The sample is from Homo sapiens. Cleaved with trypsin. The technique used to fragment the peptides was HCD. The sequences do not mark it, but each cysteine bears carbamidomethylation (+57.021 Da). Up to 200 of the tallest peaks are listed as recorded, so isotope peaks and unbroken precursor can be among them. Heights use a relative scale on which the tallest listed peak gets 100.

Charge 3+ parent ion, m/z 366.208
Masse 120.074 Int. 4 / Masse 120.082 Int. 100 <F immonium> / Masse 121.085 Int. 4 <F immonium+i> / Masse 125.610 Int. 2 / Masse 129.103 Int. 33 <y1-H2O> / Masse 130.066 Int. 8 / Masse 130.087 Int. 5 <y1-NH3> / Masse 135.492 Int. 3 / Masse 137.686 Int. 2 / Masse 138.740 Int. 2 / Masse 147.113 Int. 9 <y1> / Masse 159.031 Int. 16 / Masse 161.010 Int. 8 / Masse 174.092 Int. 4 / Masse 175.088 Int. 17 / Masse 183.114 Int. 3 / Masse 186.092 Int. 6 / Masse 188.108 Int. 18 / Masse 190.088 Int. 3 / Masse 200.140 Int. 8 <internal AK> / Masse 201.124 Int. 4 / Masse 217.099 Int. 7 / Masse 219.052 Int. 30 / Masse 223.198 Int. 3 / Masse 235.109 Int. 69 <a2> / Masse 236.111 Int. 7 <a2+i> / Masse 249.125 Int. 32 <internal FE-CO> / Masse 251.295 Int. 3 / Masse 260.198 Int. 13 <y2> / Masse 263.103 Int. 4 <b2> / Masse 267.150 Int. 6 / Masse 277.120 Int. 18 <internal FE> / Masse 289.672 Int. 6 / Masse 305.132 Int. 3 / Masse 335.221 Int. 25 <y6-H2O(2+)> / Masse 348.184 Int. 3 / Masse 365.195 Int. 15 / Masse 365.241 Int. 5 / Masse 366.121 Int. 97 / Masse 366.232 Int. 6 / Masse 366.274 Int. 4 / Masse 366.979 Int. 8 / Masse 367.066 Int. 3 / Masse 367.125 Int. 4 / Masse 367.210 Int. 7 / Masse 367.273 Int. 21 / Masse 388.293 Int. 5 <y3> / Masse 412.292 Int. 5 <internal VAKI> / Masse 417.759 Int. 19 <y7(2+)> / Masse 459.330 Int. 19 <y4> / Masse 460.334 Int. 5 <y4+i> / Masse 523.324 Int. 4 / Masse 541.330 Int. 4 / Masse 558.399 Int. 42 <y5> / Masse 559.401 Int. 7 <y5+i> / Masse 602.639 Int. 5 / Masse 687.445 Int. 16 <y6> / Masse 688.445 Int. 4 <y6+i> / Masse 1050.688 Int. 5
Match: DFFEVAKIK
Posterior probability: 99%
Modified residues: none
Molecular formula: C53H81N11O14
Theoretical neutral mass: 1095.5964 Da
Protein match: Exocyst complex component 1 (EXOC1, Q9NV70)
Precursor neutral mass: 1095.602 Da
Order not fixed by the main ion series: D1-F2